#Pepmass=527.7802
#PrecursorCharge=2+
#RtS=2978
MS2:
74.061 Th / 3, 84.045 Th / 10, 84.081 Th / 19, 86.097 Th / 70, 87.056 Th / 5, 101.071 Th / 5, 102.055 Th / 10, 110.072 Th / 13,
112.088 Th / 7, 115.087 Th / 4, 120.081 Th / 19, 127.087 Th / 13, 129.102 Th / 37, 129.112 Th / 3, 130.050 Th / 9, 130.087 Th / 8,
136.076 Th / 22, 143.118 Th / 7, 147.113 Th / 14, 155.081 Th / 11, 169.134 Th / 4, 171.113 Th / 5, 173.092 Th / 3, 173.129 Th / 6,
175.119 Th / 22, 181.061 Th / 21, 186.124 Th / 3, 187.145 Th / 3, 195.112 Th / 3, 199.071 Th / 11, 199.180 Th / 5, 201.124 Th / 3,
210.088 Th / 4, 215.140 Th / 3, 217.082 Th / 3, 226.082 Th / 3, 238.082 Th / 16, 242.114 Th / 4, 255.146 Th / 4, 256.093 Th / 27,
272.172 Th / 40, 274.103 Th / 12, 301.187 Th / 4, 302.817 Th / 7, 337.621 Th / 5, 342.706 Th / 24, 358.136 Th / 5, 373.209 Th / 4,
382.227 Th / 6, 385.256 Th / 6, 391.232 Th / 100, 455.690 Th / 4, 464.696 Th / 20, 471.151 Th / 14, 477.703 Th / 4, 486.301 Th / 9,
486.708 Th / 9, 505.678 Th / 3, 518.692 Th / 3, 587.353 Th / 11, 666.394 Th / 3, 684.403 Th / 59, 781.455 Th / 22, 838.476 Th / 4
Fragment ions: 175.119 = y1+ +R, 272.172 = y2+ +P, 385.256 = y3+ +L, 486.301 = y4+ +T, 684.403 = y6+ +TP, 342.706 = y6++, 155.081 = b2+ +GP, 242.114 = b3+ +S, 255.146 = y2-NH3+, 666.394 = y6-H2O+, 127.087 = a2+, 74.061 = immonium T, 84.045 = immonium E-H2O, 86.097 = immonium L/I, 102.055 = immonium E, 112.088 = immonium R-NH3, 129.112 = immonium R
Possible identities:
1. GPSETPTLPR [good, 85%]
2. GPSEPTTLPR [speculative, 15%]
These differ by one swap of neighbours.
Mods: none | Chemical formula: C45H75N13O16 | Monoisotopic mass: 1053.5455 Da | Explained intensity: 36% | Source protein: Capping protein inhibiting regulator of actin (Cracd, Q3UP88) | Protein's organism: Mus musculus | Observed mass: 1053.546 Da | Residues the ladder does not order: G1-P2, T5-P6

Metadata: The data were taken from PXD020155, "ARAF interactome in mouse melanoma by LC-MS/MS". The sample was sourced from Mus musculus. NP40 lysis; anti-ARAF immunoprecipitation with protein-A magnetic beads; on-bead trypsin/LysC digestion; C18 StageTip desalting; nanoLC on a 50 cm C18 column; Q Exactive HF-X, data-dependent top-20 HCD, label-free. Conditions of this sample: strain: NRAS-mutated mouse melanoma cells; material: cultured melanoma cells; medium: HAM F-12 with 10% fetal bovine serum; extract: anti-ARAF immunoprecipitation, on-bead tryptic digest. Protease used: trypsin. Mass spectrometer Q Exactive HF-X, fragmentation HCD.